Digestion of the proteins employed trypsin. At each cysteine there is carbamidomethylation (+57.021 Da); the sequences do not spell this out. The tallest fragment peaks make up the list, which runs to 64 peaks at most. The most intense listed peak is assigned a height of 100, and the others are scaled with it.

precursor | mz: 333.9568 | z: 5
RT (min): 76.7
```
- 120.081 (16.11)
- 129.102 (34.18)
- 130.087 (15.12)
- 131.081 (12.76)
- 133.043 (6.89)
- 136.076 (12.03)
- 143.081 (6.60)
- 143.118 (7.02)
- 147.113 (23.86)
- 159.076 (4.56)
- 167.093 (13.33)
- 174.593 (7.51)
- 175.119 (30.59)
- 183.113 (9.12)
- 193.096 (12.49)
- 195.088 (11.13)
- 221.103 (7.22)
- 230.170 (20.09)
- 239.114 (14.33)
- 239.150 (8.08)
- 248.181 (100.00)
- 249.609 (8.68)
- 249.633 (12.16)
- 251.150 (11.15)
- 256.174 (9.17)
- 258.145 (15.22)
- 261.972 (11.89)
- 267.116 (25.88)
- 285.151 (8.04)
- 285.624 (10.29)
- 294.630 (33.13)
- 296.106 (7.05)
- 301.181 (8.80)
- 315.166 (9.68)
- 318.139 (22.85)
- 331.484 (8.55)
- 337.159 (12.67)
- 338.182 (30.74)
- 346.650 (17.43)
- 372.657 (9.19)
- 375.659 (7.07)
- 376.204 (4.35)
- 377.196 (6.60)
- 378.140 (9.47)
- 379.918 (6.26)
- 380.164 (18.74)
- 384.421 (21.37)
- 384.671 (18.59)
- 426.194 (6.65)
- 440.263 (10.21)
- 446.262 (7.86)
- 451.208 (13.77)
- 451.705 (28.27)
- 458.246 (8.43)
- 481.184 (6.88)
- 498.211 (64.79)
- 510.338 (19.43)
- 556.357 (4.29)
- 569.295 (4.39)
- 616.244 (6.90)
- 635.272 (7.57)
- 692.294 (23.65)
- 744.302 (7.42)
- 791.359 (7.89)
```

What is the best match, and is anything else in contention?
{"IEEHTHQVGHCYR": "near certain"}

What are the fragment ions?
175.12: y1, 338.18: y2, 498.21: y3, 249.61: y3^2, 635.27: y4, 318.14: y4^2, 692.29: y5, 346.65: y5^2, 791.36: y6, 481.18: y3-17, 451.71: y7-17^2, 133.04: imm(C(cam)), 136.08: imm(Y)